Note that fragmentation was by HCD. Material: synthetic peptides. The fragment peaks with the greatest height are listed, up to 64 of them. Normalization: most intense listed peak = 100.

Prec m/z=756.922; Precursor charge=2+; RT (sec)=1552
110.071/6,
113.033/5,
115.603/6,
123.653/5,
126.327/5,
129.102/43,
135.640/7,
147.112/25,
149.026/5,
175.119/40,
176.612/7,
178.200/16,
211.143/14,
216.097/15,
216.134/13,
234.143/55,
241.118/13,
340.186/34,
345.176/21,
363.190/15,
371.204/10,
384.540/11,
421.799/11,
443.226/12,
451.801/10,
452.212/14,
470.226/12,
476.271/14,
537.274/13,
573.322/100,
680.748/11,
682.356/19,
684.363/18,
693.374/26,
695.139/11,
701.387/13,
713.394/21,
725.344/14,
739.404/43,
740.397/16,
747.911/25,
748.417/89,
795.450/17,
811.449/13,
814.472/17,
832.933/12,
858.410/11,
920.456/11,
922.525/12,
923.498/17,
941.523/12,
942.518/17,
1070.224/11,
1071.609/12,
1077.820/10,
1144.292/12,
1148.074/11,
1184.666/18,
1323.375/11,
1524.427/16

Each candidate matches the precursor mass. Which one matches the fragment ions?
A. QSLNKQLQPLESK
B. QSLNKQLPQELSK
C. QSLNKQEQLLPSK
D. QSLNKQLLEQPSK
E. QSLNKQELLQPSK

A
b and y ions with a match: 11 for A, 9 for B, 7 for C, 8 for D and 8 for E.

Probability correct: 99%
What each peak is:
- y1-H2O, 129.102
- y1, 147.112
- int. PL, 211.143
- b2, 216.097
- y2-H2O, 216.134
- y2, 234.143
- int. PLE, 340.186
- y3-H2O, 345.176
- y3, 363.190
- int. NKQ, 371.204
- b4, 443.226
- y4, 476.271
- y5, 573.322
- b6-NH3, 682.356
- y6-NH3, 684.363
- y6, 701.387
- p-H2O++, 747.911
- p-NH3++, 748.417
- b7-NH3, 795.450
- y7, 814.472
- b8-H2O, 922.525
- b8-NH3, 923.498
- y8, 942.518
- y10, 1184.666